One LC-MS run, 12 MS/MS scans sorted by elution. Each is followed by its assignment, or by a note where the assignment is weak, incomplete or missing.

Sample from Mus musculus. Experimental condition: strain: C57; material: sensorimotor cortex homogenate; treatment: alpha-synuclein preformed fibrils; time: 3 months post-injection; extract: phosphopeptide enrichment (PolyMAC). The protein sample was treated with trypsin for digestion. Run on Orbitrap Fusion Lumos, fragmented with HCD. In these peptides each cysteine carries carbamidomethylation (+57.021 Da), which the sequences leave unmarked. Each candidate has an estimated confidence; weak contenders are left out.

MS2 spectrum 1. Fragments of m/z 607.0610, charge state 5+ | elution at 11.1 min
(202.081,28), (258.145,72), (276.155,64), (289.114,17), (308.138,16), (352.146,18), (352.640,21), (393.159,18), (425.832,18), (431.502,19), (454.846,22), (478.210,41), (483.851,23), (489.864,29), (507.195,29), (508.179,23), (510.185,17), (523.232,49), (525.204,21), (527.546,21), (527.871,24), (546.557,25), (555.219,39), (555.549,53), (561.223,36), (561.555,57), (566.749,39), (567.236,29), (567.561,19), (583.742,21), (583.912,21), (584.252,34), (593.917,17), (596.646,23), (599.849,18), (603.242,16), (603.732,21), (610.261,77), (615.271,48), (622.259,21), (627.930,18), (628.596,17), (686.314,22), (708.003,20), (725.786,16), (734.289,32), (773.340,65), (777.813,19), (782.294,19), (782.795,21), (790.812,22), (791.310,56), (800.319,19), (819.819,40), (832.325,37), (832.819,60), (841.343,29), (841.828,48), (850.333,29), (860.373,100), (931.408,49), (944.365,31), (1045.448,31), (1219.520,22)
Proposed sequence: QGHSDSHYSSHSSSNTLSSNASSAHSDEK - good
Elemental formula: C119H179N41O53 | Source protein: Signal-induced proliferation-associated 1-like protein 1 (Sipa1l1, Q8C0T5) | Protein positions: 1253-1281 | Taxon: Mus musculus
Peaks accounted for:
* 202.081 = int. SN
* 258.145 = y2-H2O
* 276.155 = y2
* 289.114 = int. SSN
* 308.138 = y5^2+
* 393.159 = b4-NH3
* 478.210 = y4
* 507.195 = b5-H2O
* 508.179 = b5-NH3
* 523.232 = y10^2+
* 525.204 = b5
* 566.749 = y11^2+
* 567.236 = b16^3+
* 603.242 = b11-H2O^2+
* 603.732 = b11-NH3^2+
* 610.261 = y12^2+
* 615.271 = y5
* 686.314 = y6
* 734.289 = b14-NH3^2+
* 773.340 = y7
* 790.812 = b15-H2O^2+
* 791.310 = b15-NH3^2+
* 841.343 = b16-H2O^2+
* 841.828 = b16-NH3^2+
* 850.333 = b16^2+
* 860.373 = y8
* 931.408 = y9
* 1045.448 = y10
* 1219.520 = y12

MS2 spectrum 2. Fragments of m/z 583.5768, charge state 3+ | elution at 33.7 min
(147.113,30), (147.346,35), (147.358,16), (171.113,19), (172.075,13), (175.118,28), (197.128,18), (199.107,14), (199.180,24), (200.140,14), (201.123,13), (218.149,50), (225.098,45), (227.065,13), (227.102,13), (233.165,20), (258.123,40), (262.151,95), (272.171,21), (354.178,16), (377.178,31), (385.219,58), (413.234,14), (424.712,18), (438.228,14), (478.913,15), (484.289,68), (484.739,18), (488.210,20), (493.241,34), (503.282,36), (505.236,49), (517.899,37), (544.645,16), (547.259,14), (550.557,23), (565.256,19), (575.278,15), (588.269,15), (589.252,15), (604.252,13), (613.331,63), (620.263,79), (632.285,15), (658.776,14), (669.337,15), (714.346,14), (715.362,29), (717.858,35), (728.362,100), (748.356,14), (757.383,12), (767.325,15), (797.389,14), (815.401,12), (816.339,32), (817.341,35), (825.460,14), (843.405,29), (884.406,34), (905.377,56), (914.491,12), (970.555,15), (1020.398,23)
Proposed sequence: RLDVEDSS(ph)FDQDSR - fair or RLDVEDS(ph)SFDQDSR - speculative
The fragments leave the site open.
Source protein: Actin-binding LIM protein 2 (Ablim2, Q8BL65) | Protein positions: 446-459 | Taxon: Mus musculus
Peaks accounted for (top candidate):
* 175.118 = y1
* 262.151 = y2
* 377.178 = y3
* 385.219 = b3
* 484.289 = b4
* 488.210 = y4-NH3
* 505.236 = y4
* 613.331 = b5
* 620.263 = y5
* 728.362 = b6
* 767.325 = y6
* 884.406 = b8-H3PO4

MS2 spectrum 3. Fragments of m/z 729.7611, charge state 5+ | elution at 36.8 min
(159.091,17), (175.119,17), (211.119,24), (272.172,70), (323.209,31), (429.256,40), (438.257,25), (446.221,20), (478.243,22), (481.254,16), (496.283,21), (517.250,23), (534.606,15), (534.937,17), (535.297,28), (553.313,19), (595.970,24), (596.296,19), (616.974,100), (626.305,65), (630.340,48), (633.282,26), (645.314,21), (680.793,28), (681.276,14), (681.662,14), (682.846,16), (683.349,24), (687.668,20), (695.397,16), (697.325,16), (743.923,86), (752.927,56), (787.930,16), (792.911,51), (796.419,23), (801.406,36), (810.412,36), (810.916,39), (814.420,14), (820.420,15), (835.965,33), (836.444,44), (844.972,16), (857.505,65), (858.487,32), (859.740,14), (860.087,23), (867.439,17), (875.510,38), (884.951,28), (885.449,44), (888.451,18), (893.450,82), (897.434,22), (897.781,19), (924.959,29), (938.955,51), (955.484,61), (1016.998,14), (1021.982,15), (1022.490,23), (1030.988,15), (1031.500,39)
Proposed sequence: ARPSSPSTTWHRPASPCPSPGPGHALPPKPPS(ph)PR - good
Elemental formula: C157H243N50O47PS | Source protein: MAP7 domain-containing protein 1 (Map7d1, A2AJI0) | Protein positions: 465-498 | Taxon: Mus musculus
Peaks accounted for:
* 159.091 = imm(W)
* 175.119 = y1
* 211.119 = b2-NH3
* 272.172 = y2
* 323.209 = int. PPK
* 429.256 = y8-H3PO4^2+
* 478.243 = y8^2+
* 481.254 = b5-H2O
* 517.250 = int. PGPGHA
* 535.297 = y5-H3PO4
* 626.305 = b17^3+
* 633.282 = y5
* 682.846 = b12^2+
* 683.349 = b7
* 687.668 = b19^3+
* 695.397 = y14-H3PO4^2+
* 743.923 = y15-H3PO4^2+
* 792.911 = y15^2+
* 801.406 = b15-H2O^2+
* 810.412 = b15^2+
* 810.916 = b15^2+ isotope
* 835.965 = y17-H3PO4^2+
* 857.505 = y8-H3PO4
* 859.740 = b25^3+
* 867.439 = b9-H2O
* 884.951 = y17^2+
* 885.449 = b9
* 897.434 = b26^3+
* 938.955 = b17^2+
* 955.484 = y8
* 1021.982 = b19-H2O^2+
* 1022.490 = b19-NH3^2+
* 1030.988 = b19^2+

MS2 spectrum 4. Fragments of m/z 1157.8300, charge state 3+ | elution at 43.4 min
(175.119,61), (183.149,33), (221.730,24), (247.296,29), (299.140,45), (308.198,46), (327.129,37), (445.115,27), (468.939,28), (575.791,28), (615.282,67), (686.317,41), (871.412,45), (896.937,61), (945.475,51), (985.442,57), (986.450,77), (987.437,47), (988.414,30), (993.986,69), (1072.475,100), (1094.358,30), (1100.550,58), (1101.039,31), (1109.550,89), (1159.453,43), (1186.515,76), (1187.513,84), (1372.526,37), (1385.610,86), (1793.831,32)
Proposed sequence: YYSEGESAGGGSSSS(ph)PPPPLVAQNSGGGGAAGGGPGDR - speculative or YY(ph)SEGESAGGGSSSSPPPPLVAQNSGGGGAAGGGPGDR - speculative or YYSEGES(ph)AGGGSSSSPPPPLVAQNSGGGGAAGGGPGDR - speculative or YYSEGESAGGGSSS(ph)SPPPPLVAQNSGGGGAAGGGPGDR - speculative
The fragments leave the site open.
Peaks accounted for (top candidate):
* 175.119 = y1
* 299.140 = a2
* 308.198 = int. PPL
* 327.129 = b2
* 615.282 = y7
* 686.317 = y8
* 985.442 = y13
* 1072.475 = y14
* 1186.515 = y15
* 1187.513 = y15 isotope
* 1385.610 = y17

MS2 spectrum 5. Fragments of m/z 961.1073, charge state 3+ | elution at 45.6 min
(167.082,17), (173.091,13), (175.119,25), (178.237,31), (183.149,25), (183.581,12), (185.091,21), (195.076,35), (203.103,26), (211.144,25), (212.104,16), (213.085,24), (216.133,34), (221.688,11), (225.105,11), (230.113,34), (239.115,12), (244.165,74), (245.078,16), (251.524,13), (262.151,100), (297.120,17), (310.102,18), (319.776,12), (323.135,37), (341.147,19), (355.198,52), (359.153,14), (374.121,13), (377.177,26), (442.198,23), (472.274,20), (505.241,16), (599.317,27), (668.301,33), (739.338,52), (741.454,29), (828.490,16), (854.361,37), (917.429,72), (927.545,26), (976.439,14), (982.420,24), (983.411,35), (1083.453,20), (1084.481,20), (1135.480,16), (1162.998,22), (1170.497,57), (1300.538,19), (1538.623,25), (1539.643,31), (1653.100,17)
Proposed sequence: TTSKPLISVTAQS(ph)STESTQDAYQDSR - speculative or TTSKPLISVTAQSS(ph)TESTQDAYQDSR - speculative or TTSKPLISVT(ph)AQSSTESTQDAYQDSR - speculative or TTSKPLISVTAQSST(ph)ESTQDAYQDSR - speculative
The fragments leave the site open.
Source protein: Disks large-associated protein 2 (Dlgap2, Q8BJ42) | Protein positions: 624-649 | Taxon: Mus musculus
Peaks accounted for (top candidate):
* 175.119 = y1
* 185.091 = b2-H2O
* 203.103 = b2
* 262.151 = y2
* 377.177 = y3
* 505.241 = y4
* 668.301 = y5
* 739.338 = y6
* 741.454 = b7
* 828.490 = b8
* 854.361 = y7
* 927.545 = b9
* 982.420 = y8
* 1083.453 = y9
* 1170.497 = y10

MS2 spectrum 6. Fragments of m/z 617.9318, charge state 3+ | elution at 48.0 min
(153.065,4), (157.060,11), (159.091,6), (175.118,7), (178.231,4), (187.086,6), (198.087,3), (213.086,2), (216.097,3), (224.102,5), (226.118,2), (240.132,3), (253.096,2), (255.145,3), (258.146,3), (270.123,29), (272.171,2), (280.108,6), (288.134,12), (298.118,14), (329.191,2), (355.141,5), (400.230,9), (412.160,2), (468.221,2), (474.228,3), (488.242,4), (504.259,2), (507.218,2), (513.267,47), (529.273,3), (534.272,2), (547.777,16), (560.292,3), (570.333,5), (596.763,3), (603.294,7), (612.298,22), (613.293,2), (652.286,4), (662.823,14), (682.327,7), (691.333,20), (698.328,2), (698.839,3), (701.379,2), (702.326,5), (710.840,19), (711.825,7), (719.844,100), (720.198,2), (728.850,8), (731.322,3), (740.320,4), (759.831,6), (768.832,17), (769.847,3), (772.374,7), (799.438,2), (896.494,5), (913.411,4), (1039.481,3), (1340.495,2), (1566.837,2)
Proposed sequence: EWGGTES(ph)PRGWEAGPR - firm
Elemental formula: C77H111N24O28P | Source protein: non-specific serine/threonine protein kinase (Lmtk3, A0A3B2WCD2) | Protein positions: 1013-1028 | Taxon: Mus musculus
Peaks accounted for:
* 159.091 = imm(W)
* 175.118 = y1
* 198.087 = int. GGT-H2O
* 216.097 = int. GGT
* 226.118 = int. AGP
* 255.145 = y2-NH3
* 272.171 = y2
* 288.134 = a2
* 298.118 = b2-H2O
* 329.191 = y3
* 355.141 = b3-H2O
* 400.230 = y4
* 412.160 = b4-H2O
* 504.259 = y9-H2O^2+
* 513.267 = y9^2+
* 529.273 = y5
* 547.777 = y10-H3PO4^2+
* 596.763 = y10^2+
* 612.298 = y11-H3PO4^2+
* 652.286 = y11-H2O^2+
* 662.823 = y12-H3PO4^2+
* 691.333 = y13-H3PO4^2+
* 698.328 = y6-NH3
* 719.844 = y14-H3PO4^2+
* 731.322 = y13-H2O^2+
* 740.320 = y13^2+
* 759.831 = y14-H2O^2+
* 768.832 = y14^2+
* 772.374 = y7

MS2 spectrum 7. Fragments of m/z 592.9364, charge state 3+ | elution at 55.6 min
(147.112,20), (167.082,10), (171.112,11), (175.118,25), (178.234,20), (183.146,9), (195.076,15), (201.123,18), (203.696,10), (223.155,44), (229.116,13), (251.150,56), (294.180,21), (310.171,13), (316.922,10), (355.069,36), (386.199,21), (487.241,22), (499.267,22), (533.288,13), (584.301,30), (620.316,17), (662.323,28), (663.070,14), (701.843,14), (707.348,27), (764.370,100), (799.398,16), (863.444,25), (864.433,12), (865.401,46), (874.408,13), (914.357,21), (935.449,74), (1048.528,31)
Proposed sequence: NRS(ph)FPTMVGSSVQMR - good
Elemental formula: C70H118N23O25PS2
Peaks accounted for:
* 175.118 = y1
* 487.241 = b4-H3PO4
* 533.288 = y4
* 584.301 = b5-H3PO4
* 620.316 = y5
* 707.348 = y6
* 764.370 = y7
* 863.444 = y8
* 914.357 = b7

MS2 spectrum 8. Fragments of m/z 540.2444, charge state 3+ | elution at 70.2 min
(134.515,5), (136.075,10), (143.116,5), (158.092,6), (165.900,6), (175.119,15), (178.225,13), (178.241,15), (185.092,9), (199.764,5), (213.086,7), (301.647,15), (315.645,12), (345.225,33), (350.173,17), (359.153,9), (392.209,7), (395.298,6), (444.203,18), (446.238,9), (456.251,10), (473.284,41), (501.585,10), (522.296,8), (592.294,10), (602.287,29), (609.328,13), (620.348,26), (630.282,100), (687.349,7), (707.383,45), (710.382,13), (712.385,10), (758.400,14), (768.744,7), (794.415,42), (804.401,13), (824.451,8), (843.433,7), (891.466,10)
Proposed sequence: S(ph)RMSWPSSFQGLR - tentative or SRMS(ph)WPSSFQGLR - tentative
The fragments leave the site open.
Source protein: Phosphodiesterase (Pde4d, E9PVU7) | Protein positions: 134-146 | Taxon: Mus musculus
Peaks accounted for (top candidate):
* 158.092 = y1-NH3
* 175.119 = y1
* 185.092 = int. PS
* 315.645 = b5-H3PO4^2+
* 345.225 = y3
* 444.203 = b4-H3PO4
* 446.238 = y8^2+
* 456.251 = y4-NH3
* 473.284 = y4
* 620.348 = y5
* 630.282 = b5-H3PO4
* 707.383 = y6
* 794.415 = y7
* 891.466 = y8

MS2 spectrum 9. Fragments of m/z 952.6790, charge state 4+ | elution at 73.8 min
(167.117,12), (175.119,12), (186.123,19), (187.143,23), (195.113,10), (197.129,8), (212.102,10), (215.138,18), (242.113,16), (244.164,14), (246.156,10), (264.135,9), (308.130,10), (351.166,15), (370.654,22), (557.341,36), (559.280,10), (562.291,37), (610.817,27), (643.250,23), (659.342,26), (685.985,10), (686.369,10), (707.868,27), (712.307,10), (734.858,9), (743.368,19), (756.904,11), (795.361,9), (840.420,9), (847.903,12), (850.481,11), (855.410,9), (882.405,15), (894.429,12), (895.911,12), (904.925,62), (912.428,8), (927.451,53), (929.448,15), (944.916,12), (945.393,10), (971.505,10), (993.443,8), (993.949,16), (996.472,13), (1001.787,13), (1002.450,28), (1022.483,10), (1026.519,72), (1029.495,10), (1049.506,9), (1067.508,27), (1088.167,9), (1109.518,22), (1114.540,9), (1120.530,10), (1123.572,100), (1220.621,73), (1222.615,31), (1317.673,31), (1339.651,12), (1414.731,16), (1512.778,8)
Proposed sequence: TLGSQS(ph)FNTSDSTMLTPPSS(ph)PPPPPPPNEEPATLR - speculative or TLGS(ph)QSFNTSDSTMLTPPSS(ph)PPPPPPPNEEPATLR - speculative or TLGSQS(ph)FNTSDSTMLT(ph)PPSSPPPPPPPNEEPATLR - speculative or TLGSQSFNTSDSTMLT(ph)PPSS(ph)PPPPPPPNEEPATLR - speculative
The fragments leave the site open.
Peaks accounted for (top candidate):
* 167.117 = int. PP-CO
* 175.119 = y1
* 186.123 = y3-H2O^2+
* 187.143 = a2
* 195.113 = int. PP
* 197.129 = b2-H2O
* 212.102 = int. PN
* 215.138 = b2
* 244.164 = a3
* 557.341 = y5
* 562.291 = y10^2+
* 610.817 = y11^2+
* 643.250 = int. PPSS(ph)PP
* 659.342 = y12^2+
* 707.868 = y13^2+
* 1026.519 = y9
* 1123.572 = y10
* 1220.621 = y11
* 1317.673 = y12
* 1414.731 = y13

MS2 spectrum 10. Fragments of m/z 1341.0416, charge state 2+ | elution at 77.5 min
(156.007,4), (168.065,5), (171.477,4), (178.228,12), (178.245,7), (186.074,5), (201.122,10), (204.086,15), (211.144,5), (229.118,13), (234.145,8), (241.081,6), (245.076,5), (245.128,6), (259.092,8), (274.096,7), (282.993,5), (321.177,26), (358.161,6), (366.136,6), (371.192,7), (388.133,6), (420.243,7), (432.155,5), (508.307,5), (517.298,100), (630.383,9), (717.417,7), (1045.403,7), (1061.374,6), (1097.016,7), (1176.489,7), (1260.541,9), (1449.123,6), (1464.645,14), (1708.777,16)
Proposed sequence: VEEEDTGDPFGFDS(ph)DDESLPVSSK - good or VEEEDTGDPFGFDSDDES(ph)LPVSSK - speculative
The fragments leave the site open.
Elemental formula: C110H162N25O51P | Source protein: Wings apart-like protein homolog (Wapl, Q65Z40) | Protein positions: 64-87 | Taxon: Mus musculus
Peaks accounted for (top candidate):
* 201.122 = a2
* 211.144 = int. LP
* 229.118 = b2
* 234.145 = y2
* 241.081 = int. EE-H2O
* 245.076 = int. ED
* 245.128 = int. PF
* 259.092 = int. EE
* 321.177 = y3
* 358.161 = b3
* 371.192 = int. PVSS
* 388.133 = int. EEE
* 420.243 = y4
* 517.298 = y5
* 630.383 = y6
* 717.417 = y7
* 1464.645 = y14-H3PO4
* 1708.777 = y16-H3PO4

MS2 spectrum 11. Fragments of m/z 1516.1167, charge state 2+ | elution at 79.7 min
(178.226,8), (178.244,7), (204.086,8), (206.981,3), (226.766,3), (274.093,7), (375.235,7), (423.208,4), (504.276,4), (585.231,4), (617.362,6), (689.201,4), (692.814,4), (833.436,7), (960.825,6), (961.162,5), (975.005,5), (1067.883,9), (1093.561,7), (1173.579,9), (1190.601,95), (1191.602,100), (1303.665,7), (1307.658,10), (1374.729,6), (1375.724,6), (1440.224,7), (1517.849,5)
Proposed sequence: AGAS(ph)EGEDEDDAADEDALPPYSELELSR - good
Elemental formula: C121H184N31O58P | Source protein: Immunoglobulin-like domain-containing receptor 2 (Ildr2, B5TVM2) | Protein positions: 591-618 | Taxon: Mus musculus
Peaks accounted for:
* 375.235 = y3
* 504.276 = y4
* 617.362 = y5
* 833.436 = y7
* 1093.561 = y9
* 1173.579 = y10-NH3
* 1190.601 = y10
* 1191.602 = y10 isotope
* 1374.729 = y12
* 1375.724 = y12 isotope

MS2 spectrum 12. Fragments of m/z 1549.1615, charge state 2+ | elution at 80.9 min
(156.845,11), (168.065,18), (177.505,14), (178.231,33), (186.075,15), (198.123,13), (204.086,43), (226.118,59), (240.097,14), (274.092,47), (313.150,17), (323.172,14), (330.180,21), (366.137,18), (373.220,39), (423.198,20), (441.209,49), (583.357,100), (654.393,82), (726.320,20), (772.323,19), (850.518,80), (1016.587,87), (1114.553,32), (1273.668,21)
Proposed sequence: EMAPQSQPQEELEMGS(ph)MPS(ph)PVAPLPTR - tentative
Peaks accounted for:
* 198.123 = int. PQ-CO
* 226.118 = int. PQ
* 313.150 = int. PQS
* 373.220 = y3
* 441.209 = int. PQSQ
* 583.357 = y5
* 654.393 = y6
* 726.320 = y13-H2O^2+
* 772.323 = b7
* 850.518 = y8
* 1016.587 = y10-H3PO4
* 1114.553 = y10